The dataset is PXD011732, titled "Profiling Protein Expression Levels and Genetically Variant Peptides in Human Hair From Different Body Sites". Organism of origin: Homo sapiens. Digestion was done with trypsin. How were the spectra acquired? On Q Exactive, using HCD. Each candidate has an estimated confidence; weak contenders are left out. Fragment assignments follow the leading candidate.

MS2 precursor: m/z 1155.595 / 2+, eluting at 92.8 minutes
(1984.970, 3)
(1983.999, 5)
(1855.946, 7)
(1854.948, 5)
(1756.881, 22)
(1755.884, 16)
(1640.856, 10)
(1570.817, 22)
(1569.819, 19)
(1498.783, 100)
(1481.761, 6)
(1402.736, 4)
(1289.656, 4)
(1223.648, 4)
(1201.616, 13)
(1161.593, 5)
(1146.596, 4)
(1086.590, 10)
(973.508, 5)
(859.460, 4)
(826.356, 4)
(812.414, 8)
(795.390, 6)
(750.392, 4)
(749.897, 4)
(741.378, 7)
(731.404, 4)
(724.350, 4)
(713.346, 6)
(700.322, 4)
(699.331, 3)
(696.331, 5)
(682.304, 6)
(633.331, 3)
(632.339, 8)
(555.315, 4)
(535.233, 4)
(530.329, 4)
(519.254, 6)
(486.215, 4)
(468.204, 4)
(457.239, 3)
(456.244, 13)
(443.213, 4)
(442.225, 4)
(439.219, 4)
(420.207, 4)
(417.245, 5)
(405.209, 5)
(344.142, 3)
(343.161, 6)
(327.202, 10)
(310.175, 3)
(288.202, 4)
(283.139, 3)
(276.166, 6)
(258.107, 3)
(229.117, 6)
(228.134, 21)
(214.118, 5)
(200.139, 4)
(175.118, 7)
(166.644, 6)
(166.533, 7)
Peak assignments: 175.118 y1 +R; 276.166 y2 +T; 405.209 y3 +E; 519.254 y4 +N; 632.339 y5 +L; 731.404 y6 +V; 859.460 y7 +Q; 973.508 y8 +N; 1086.590 y9 +L; 1201.616 y10 +D; 1498.783 y13 +PTV; 749.897 y13++; 1569.819 y14 +A; 1640.856 y15 +A; 1755.884 y16 +D; 1854.948 y17 +V; 1983.999 y18 +E; 228.134 b2 +LN; 327.202 b3 +V; 456.244 b4 +E; 555.315 b5 +V; 741.378 b7 +DA; 812.414 b8 +A; 1481.761 y13-NH3; 310.175 b3-NH3; 439.219 b4-NH3; 724.350 b7-NH3; 795.390 b8-NH3; 200.139 a2; 1146.596 prec-H2O++; 214.118 int NV; 229.117 int VE; 258.107 int DAA; 343.161 int NVE; 344.142 int EVD; 443.213 int VEVD; 750.392 y13++ isotope; 1570.817 y14 isotope; 1756.881 y16 isotope; 1855.946 y17 isotope
Proposed peptide: LNVEVDAAPTVDLNQVLNETR (confidence 0.99)
PTMs: none; Theoretical neutral mass: 2309.1863 Da; Matched intensity: 80%; Backbone bonds with an ion: 17 of 20; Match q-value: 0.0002; Order not shown by the fragments: L1-N2, P9-V11